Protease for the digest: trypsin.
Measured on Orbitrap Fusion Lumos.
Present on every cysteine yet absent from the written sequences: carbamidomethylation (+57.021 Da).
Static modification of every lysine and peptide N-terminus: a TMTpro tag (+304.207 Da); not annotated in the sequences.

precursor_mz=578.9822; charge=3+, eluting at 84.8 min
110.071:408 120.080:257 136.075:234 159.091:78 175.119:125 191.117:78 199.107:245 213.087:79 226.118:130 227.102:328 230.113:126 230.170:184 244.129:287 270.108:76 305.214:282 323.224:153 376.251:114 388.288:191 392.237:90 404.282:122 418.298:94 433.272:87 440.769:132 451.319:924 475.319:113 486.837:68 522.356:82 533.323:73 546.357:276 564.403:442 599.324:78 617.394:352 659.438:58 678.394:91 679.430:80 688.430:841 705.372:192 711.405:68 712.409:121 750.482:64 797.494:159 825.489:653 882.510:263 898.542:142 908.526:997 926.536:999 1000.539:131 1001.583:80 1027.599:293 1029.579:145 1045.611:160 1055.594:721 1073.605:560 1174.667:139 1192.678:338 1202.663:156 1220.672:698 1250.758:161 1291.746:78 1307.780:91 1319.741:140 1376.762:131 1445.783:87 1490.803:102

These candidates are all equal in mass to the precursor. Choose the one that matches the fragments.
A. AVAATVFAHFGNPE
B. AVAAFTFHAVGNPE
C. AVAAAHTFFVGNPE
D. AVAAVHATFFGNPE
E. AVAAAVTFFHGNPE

Selected: C, AVAAAHTFFVGNPE. Matched b and y ions: 7 for A, 8 for B, 12 for C, 7 for D and 8 for E.

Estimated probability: 90%
Assignments:
926.54  b7
908.53  b7-H2O
688.43  b5
1055.59  b8-H2O
1220.67  b9
825.49  b6
1073.61  b8
110.07  Imm-H
617.39  b4
1192.68  a9
227.10  y2-H2O
305.21  whole tag
546.36  b3
120.08  Imm-F
1045.61  a8
797.49  a6
1202.66  b9-H2O
898.54  a7
1319.74  b10
1376.76  b11
376.25  b1
475.32  b2
1490.80  b12
1291.75  a10